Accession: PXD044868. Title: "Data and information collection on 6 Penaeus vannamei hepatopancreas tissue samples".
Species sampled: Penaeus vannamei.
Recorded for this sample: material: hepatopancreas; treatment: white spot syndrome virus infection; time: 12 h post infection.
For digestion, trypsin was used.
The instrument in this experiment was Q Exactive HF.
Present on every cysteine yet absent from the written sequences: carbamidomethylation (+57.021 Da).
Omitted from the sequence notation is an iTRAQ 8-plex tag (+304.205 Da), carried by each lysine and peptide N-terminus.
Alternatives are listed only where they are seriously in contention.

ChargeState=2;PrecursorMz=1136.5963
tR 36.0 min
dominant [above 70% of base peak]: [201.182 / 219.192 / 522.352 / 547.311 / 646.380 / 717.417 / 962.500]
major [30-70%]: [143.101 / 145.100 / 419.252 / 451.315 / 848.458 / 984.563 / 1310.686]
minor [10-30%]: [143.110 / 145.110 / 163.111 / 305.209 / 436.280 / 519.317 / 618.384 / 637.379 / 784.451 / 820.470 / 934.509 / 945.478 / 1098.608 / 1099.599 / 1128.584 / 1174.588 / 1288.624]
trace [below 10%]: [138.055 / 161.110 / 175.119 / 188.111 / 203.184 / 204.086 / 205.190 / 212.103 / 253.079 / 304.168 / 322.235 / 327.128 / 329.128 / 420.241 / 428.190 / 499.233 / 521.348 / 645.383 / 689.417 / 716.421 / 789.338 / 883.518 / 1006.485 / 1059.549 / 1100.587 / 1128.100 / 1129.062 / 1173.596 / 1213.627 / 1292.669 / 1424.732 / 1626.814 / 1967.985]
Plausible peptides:
1) NQVAMNPN[Deamidated]NTVFDAK, probability 0.75
2) NQVAMNPNN[Deamidated]TVFDAK, probability 0.20
These differ only in where the modification sits.
Neutral mass: 2271.178 Da
Labelled peaks, assuming the first: 547.311 [b2] | 962.500 [b6] | 522.352 [y2] | 646.380 [b3] | 717.417 [b4] | 419.252 [b1] | 451.315 [y1] | 848.458 [b5] | 1310.686 [y9] | 984.563 [y6] | 618.384 [a3] | 305.209 [whole tag] | 784.451 [y4] | 637.379 [y3] | 519.317 [a2] | 1098.608 [y7] | 1288.624 [b9] | 1174.588 [b8] | 945.478 [b6-17] | 934.509 [a6] | 883.518 [y5] | 689.417 [a4] | 1213.627 [y8] | 1059.549 [b7] | 1424.732 [y10] | 1626.814 [y12] | 1292.669 [y9-18] | 327.128 [int NPN[Deamidated]] | 212.103 [int NP]